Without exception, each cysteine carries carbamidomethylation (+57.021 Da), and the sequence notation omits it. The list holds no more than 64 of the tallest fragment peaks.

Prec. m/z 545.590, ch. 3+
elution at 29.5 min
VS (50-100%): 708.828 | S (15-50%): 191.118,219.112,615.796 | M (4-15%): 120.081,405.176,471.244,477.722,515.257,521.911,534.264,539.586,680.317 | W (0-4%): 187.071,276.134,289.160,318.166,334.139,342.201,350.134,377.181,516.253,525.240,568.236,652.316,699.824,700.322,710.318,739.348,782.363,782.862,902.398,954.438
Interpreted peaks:
- 289.160: y2
- 515.257: y4
- 652.316: y5
- 739.348: y6
- 954.438: y8
- 477.722: y8(2+)
- 534.264: y9(2+)
- 615.796: y10(2+)
- 680.317: y11(2+)
- 708.828: y12(2+)
- 782.363: y13(2+)
- 521.911: y13(3+)
- 219.112: b2
- 276.134: b3
- 405.176: b4
- 568.236: b5
- 699.824: y12-H2O(2+)
- 191.118: a2
- 377.181: a4
- 539.586: precursor-H2O(3+)
- 187.071: int. GE
- 334.139: int. FGE
- 350.134: int. GEY
- 120.081: imm. F
- 700.322: y12-H2O(2+) isotope
- 782.862: y13(2+) isotope
Ranked matches:
1) AFGEYLSQSHPENR (confidence 99%)
Mods: none
Chemical formula: C71H103N21O24
Explained intensity: 95%
Bond coverage: 10 of 13

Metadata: Fragmentation method: HCD. The sample consists of synthetic peptides.